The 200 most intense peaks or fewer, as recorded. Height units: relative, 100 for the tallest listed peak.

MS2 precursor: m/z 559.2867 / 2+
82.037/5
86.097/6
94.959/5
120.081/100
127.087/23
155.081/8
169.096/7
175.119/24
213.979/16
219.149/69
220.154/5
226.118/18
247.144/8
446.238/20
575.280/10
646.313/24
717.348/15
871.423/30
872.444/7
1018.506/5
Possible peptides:
* FVGPAAEAAER (prob. 0.99)
Modifications: none
Elemental formula: C49H76N14O16
Monoisotopic mass: 1116.5564 Da
Neutral mass: 1116.559 Da
Annotation: 120.081 is imm. F; 127.087 is internal GP-CO; 155.081 is internal GP; 169.096 is internal PA; 175.119 is y1; 219.149 is a2; 220.154 is a2 M+1; 226.118 is internal GPA; 247.144 is b2; 446.238 is y4; 575.280 is y5; 646.313 is y6; 717.348 is y7; 871.423 is y9

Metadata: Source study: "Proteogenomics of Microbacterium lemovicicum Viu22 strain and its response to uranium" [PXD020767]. Species: Microbacterium sp. LEw-1055. Sample details: strain: Viu22. Protease: trypsin. Analysis was carried out on Q Exactive HF.